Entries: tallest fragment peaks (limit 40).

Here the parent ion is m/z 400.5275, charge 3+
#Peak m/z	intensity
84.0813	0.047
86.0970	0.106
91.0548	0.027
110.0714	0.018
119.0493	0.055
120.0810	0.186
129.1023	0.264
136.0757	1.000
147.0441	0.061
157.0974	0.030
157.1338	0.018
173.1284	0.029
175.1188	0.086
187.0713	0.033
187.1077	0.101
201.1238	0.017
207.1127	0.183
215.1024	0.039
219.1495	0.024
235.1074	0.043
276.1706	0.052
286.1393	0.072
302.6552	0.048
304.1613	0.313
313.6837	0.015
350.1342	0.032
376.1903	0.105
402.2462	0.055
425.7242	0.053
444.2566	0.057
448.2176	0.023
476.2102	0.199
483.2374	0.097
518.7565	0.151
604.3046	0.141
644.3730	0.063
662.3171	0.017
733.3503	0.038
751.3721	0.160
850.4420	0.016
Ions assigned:
  175.1188 y_1+ +R
  304.1613 y_2+ +E
  476.2102 y_4+ +GD
  604.3046 y_5+ +K
  302.6552 y_5++
  751.3721 y_6+ +F
  376.1903 y_6++
  850.4420 y_7+ +V
  425.7242 y_7++
  483.2374 y_8++ +D
  518.7565 y_9++ +A
  235.1074 b_2+ +YA
  350.1342 b_3+ +D
  207.1127 a_2+
  187.0713 int. AD
  187.1077 int. DV-CO
  215.1024 int. DV
  276.1706 int. FK
  286.1393 int. ADV
  448.2176 int. FKGD
  84.0813 immonium K-NH3
  120.0810 immonium F
  136.0757 immonium Y
Candidate: YADVFKGDER (0.99)
Modified residues: none; Mass error: -1.0 ppm; Neutral mass: 1198.561 Da

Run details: The origin of the sample is Paracoccus denitrificans SD1. Sample details: material: cells. The proteins underwent trypsin digestion. Recorded with HCD fragmentation (instrument: Orbitrap Exploris 480).